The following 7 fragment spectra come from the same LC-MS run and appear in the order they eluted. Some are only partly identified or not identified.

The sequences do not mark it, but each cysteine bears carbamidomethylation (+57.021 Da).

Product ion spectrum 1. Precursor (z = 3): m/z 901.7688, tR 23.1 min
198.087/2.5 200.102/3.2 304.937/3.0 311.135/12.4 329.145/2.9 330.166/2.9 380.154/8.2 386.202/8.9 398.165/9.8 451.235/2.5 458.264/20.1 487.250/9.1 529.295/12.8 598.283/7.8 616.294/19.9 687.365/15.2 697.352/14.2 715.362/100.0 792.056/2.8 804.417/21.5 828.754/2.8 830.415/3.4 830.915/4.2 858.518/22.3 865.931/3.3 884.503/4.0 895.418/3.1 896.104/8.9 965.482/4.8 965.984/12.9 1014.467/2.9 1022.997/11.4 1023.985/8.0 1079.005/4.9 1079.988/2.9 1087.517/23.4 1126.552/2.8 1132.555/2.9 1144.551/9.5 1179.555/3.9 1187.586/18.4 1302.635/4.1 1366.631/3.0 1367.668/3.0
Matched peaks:
b3-H2O+: 311.135
b3+: 329.145
internal SIE: 330.166
b4-H2O+: 398.165
y21+++: 792.056
y7+: 804.417
y14++: 830.415
y14++ 13C: 830.915
y15++: 865.931
y17++: 965.482
y17++ 13C: 965.984
y18++: 1022.997
y19-NH3++: 1079.005
y19++: 1087.517
y10+: 1132.555
Potential peptides:
  EAQSIEDAQAHRPHNVDGREVESK via the M+1 peak (prob. 90%)
PTMs: none

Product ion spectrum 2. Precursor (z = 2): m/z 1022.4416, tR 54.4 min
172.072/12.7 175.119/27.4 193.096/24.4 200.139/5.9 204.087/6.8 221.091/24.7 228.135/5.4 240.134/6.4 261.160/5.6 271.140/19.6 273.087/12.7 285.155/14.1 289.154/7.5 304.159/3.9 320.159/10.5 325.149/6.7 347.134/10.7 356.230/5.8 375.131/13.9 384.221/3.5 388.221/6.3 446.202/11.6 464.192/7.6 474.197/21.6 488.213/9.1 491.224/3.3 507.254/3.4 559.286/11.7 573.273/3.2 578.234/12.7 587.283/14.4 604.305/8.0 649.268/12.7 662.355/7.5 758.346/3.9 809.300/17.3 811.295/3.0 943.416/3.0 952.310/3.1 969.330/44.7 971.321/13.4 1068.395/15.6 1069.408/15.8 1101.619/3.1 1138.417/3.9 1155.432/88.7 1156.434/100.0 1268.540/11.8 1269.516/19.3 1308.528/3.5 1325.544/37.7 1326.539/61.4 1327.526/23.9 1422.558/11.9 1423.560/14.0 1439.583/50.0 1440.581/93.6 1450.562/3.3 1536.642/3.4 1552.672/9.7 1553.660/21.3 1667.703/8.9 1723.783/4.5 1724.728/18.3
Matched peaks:
internal GN: 172.072
y1+: 175.119
a2+: 193.096
internal NI-CO: 200.139
b2+: 221.091
internal NI: 228.135
internal VGN: 271.140
internal GNI: 285.155
y2+: 304.159
b3+: 320.159
internal VGNI: 384.221
y3+: 464.192
b5-NH3+: 474.197
b5+: 491.224
y4+: 578.234
b6-NH3+: 587.283
b6+: 604.305
y5+: 649.268
b8-H2O+: 758.346
y6+: 809.300
y7-NH3+: 952.310
y7+: 969.330
y8+: 1068.395
y9-NH3+: 1138.417
y9+: 1155.432
y9+ 13C: 1156.434
y10+: 1268.540
y11-NH3+: 1308.528
y11+: 1325.544
y12-H2O+: 1422.558
y12-NH3+: 1423.560
y12+: 1440.581
y13-NH3+: 1536.642
y13+: 1553.660
y14+: 1667.703
y15+: 1724.728
Potential peptides:
  GYVGNIN(deam)GISVCCANCER (prob. 90%)
PTMs: deamidation on N7

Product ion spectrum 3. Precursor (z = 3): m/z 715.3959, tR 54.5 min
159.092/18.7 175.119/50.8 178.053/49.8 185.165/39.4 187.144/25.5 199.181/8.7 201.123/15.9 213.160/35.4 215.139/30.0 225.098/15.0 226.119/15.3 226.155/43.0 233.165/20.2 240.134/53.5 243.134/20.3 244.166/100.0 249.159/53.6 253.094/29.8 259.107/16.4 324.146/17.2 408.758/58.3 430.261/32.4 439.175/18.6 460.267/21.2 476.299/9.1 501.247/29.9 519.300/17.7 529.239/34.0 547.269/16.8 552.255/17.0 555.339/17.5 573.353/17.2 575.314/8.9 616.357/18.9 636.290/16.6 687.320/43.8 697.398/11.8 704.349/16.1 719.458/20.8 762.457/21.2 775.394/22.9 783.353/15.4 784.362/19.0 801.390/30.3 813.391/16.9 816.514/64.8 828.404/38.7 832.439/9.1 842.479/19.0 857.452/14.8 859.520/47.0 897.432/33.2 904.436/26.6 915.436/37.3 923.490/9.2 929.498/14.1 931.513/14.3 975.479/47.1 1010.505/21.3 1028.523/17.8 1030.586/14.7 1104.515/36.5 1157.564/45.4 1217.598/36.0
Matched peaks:
immonium W: 159.092
y2-H2O+: 226.155
y2+: 244.166
a2+: 249.159
y7++: 430.261
internal DHW: 439.175
internal KPPH: 460.267
a4+: 501.247
internal PHK(carb)L: 519.300
b4+: 529.239
internal LDHW: 552.255
internal PPHK(carb)L: 616.357
y6+: 762.457
b6+: 828.404
y7+: 859.520
b7-H2O+: 897.432
b7+: 915.436
b8-H2O+: 1010.505
b8+: 1028.523
b9+: 1157.564
Potential peptides:
  YLDHWLSLEKPPHK(carb)LPK (prob. 55%)
  YLDHWLSLEK(carb)PPHKLPK (prob. 30%)

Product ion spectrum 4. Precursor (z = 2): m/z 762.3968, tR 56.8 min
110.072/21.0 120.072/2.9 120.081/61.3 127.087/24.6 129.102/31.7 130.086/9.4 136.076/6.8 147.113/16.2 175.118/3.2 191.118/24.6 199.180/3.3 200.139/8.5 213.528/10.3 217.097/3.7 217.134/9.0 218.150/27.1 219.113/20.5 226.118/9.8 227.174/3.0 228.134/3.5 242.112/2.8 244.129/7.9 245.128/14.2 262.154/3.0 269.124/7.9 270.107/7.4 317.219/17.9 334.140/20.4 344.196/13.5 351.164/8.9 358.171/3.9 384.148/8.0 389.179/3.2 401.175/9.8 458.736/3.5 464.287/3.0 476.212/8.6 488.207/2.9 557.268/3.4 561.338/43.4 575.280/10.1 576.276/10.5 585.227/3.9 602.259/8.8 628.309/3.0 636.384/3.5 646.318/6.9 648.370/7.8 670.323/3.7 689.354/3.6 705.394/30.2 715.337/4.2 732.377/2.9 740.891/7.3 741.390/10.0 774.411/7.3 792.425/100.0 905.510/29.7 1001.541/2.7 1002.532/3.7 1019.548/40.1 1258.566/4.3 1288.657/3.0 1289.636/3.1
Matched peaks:
immonium F: 120.081
y1-H2O+: 129.102
y1-NH3+: 130.086
y1+: 147.113
a2+: 191.118
y2-H2O+: 200.139
internal PF-CO: 217.134
y2+: 218.150
b2+: 219.113
internal NI: 228.134
internal GSP: 242.112
internal PF: 245.128
y3+: 317.219
b3+: 334.140
y7-H2O++: 344.196
internal ADK(carb): 358.171
internal GSPF: 389.179
internal DK(carb)N: 401.175
y4+: 464.287
y5+: 561.338
b5-NH3+: 602.259
y6+: 648.370
y7+: 705.394
b6-NH3+: 715.337
y8-H2O+: 774.411
y8+: 792.425
y9+: 905.510
y10-H2O+: 1001.541
y10-NH3+: 1002.532
y10+: 1019.548
Potential peptides:
  FADK(carb)NISGSPFVAK (prob. 90%)
PTMs: carbamylation on K4

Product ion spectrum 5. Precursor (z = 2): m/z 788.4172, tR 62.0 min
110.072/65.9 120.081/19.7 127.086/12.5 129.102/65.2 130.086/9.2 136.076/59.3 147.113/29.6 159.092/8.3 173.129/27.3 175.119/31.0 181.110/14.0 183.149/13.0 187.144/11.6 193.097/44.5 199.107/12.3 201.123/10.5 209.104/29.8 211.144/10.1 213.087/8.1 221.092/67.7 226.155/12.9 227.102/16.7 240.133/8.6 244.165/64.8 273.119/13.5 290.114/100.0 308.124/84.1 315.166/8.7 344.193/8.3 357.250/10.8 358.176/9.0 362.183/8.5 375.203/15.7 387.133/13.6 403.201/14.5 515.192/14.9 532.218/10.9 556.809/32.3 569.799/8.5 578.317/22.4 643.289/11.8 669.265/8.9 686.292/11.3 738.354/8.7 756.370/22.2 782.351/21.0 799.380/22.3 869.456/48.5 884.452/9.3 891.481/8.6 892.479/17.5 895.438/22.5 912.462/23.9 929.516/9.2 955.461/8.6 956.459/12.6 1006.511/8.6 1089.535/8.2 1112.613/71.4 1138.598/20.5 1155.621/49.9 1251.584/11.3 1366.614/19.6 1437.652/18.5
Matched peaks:
y1-H2O+: 129.102
y1-NH3+: 130.086
immonium Y: 136.076
y1+: 147.113
a2+: 193.097
b2+: 221.092
y2-H2O+: 226.155
y2+: 244.165
b3-H2O+: 290.114
b3+: 308.124
y3+: 357.250
internal PEC: 387.133
b4-H2O+: 403.201
internal PECQ: 515.192
y9-NH3++: 569.799
y9++: 578.317
internal PECQK(carb): 686.292
internal PECQK(carb)L: 799.380
y7+: 929.516
y9-NH3+: 1138.598
y9+: 1155.621
Potential peptides:
  GYSIPECQK(carb)LLPK (prob. 90%)
PTMs: carbamylation on K9

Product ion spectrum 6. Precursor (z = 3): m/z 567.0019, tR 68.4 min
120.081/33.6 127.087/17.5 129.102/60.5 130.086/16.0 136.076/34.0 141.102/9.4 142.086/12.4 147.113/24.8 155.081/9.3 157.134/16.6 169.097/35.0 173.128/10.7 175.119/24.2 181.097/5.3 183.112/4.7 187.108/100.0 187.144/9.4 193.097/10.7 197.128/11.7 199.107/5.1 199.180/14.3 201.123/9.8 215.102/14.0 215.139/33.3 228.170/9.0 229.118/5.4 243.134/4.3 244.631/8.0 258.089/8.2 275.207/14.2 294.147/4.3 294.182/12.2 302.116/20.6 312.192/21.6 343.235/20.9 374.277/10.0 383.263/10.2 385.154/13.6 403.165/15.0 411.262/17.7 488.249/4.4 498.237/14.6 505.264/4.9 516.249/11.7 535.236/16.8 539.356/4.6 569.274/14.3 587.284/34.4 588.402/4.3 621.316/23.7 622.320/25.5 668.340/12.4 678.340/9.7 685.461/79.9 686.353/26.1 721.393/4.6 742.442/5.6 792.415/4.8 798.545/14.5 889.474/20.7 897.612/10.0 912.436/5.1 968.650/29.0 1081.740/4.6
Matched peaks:
y1-H2O+: 129.102
y1-NH3+: 130.086
y1+: 147.113
a2+: 187.108
b2+: 215.102
y2+: 275.207
b3-H2O+: 294.147
internal IPT-H2O: 294.182
internal PGM(ox): 302.116
internal IPT: 312.192
y6++: 343.235
y3+: 374.277
internal PGM(ox)T: 403.165
internal VIPT: 411.262
internal PGM(ox)TI: 516.249
internal PTLVK: 539.356
internal PGM(ox)TIA: 587.284
y5+: 588.402
y6+: 685.461
y14++: 742.442
y7+: 798.545
y8+: 897.612
y9+: 968.650
y10+: 1081.740
Potential peptides:
  DVPGM(ox)TIAVIPTLVKK via the M+1 peak (prob. 90%)
  DVP(ox)GMTIAVIPTLVKK via the M+1 peak (prob. 10%)
PTMs: oxidation on M5

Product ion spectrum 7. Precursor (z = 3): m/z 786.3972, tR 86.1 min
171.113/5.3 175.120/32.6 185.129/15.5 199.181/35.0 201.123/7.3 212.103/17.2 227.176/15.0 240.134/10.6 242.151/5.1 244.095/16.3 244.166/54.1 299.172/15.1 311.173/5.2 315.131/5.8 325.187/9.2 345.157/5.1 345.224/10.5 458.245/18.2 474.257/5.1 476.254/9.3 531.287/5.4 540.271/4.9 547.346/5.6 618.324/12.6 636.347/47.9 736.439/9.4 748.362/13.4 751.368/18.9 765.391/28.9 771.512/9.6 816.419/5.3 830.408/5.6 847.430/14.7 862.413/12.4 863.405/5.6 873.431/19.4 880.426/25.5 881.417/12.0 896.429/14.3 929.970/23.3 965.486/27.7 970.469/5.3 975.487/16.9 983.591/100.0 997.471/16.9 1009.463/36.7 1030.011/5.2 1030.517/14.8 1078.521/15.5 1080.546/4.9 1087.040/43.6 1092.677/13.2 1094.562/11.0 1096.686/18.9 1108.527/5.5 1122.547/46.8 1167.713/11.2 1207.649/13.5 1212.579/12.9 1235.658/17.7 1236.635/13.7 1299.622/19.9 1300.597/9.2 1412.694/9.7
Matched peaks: no assignments
Potential peptides: no reliable match

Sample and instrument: Species of origin: Dreissena polymorpha. Digestion enzyme: trypsin. Instrument used: Q Exactive.